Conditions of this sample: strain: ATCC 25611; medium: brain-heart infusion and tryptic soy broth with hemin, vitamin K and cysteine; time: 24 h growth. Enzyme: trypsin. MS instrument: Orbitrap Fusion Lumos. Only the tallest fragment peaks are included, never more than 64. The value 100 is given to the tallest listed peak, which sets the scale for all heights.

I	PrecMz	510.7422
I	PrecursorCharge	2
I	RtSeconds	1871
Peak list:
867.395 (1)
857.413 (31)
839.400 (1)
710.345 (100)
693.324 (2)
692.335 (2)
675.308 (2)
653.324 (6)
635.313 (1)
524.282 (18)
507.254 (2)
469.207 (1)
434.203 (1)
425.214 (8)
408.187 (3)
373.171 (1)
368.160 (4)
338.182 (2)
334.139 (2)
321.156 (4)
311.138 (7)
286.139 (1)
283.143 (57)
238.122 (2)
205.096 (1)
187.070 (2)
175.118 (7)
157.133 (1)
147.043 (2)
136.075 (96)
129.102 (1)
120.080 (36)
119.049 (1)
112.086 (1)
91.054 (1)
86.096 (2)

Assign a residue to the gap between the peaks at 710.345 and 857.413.
The gap equals 147.068 and corresponds to phenylalanine (F), which has a residue mass of 147.068.

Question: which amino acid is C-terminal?
Arginine, symbol R.

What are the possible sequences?
YFGEVSYR - almost certain, 99%

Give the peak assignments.
175.118 y1
338.182 y2
425.214 y3
524.282 y4
653.324 y5
710.345 y6
857.413 y7
311.138 b2
368.160 b3
321.156 y2-17
408.187 y3-17
507.254 y4-17
635.313 y5-18
692.335 y6-18
693.324 y6-17
839.400 y7-18
283.143 a2
187.070 internal GE
205.096 internal FG
286.139 internal GEV
334.139 internal FGE
373.171 internal GEVS
112.086 imm(R-17)
120.080 imm(F)
136.075 imm(Y)

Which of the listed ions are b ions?
b2 and b3.

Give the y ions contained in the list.
y1, y2, y3, y4, y5, y6 and y7.

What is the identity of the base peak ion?
At m/z 710.345: y6, corresponding to the last 6 residues (GEVSYR), charge 1+.

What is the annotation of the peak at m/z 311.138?
The peak at m/z 311.138 comes from b2, that is, the first 2 residues (YF), charge 1+.